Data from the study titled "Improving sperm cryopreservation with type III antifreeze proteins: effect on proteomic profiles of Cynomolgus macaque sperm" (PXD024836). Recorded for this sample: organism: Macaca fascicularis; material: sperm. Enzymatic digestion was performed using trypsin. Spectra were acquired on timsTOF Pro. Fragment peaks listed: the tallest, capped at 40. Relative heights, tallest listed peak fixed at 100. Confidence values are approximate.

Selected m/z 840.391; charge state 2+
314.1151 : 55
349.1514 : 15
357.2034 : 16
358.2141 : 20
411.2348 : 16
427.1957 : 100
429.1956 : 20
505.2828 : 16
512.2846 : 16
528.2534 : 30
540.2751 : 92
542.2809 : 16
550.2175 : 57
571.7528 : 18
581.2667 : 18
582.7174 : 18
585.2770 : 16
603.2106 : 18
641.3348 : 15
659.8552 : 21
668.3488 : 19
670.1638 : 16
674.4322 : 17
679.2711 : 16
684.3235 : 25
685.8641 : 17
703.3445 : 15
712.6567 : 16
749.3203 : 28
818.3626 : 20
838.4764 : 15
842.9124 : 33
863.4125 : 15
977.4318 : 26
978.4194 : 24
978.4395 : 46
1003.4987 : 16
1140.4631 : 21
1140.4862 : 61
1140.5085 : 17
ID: C[+39.9949]AVILYDIAQC[+57.0215]ENK
Assignment confidence: 40%
Other candidates: other 60%
Ions assigned: 550.2175 (y4) | 749.3203 (y6) | 977.4318 (y8) | 1140.5085 (y9) | 314.1151 (b3) | 427.1957 (b4) | 540.2751 (b5) | 703.3445 (b6) | 818.3626 (b7) | 512.2846 (a5)